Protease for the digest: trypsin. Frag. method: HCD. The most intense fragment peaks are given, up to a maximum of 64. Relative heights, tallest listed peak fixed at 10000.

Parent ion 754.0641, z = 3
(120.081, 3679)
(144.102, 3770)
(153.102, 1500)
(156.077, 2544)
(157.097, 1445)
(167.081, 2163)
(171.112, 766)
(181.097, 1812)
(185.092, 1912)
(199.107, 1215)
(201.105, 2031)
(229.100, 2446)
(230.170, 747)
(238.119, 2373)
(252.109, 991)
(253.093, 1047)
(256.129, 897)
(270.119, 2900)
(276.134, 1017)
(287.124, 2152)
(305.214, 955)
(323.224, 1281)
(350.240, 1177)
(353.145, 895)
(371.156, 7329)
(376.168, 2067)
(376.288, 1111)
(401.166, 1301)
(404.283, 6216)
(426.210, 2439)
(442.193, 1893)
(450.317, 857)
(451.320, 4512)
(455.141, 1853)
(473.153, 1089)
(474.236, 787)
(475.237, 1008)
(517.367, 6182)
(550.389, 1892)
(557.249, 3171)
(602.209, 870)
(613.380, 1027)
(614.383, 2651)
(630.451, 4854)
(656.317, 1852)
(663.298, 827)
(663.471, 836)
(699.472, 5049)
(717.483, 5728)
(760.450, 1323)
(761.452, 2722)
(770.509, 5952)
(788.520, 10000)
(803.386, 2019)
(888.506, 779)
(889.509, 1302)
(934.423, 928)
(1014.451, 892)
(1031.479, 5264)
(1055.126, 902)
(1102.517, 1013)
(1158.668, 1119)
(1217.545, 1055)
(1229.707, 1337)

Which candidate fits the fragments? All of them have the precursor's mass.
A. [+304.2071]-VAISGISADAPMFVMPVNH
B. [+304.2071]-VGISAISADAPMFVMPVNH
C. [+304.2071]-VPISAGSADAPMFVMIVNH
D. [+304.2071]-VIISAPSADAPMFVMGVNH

D. The number of matched b and y ions is 3 for A, 3 for B, 3 for C and 17 for D.

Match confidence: 0.99
Peaks accounted for: 788.520 b5, 371.156 internal-PSAD, 404.283 b1, 517.367 b2, 770.509 b5-H2O, 717.483 b4, 1031.479 y9, 699.472 b4-H2O, 630.451 b3, 120.081 imm. F, 557.249 y5, 270.119 y2, 156.077 y1, 229.100 internal-PM, 426.210 y4, 238.119 internal-SAP-H2O, 167.081 internal-PS-H2O, 376.168 internal-PMF, 201.105 internal-PM-CO, 803.386 y7, 185.092 internal-PS, 442.193 internal-PSADA, 656.317 y6, 157.097 internal-GV, 1229.707 b10, 1158.668 b9, 376.288 a1, 1217.545 y11, 253.093 y2-NH3, 1102.517 y10, 475.237 internal-PMFV, 252.109 y2-H2O, 305.214 cleaved tag, 934.423 y8, 256.129 internal-SAP, 1014.451 y9-NH3, 663.298 internal-PMFVMG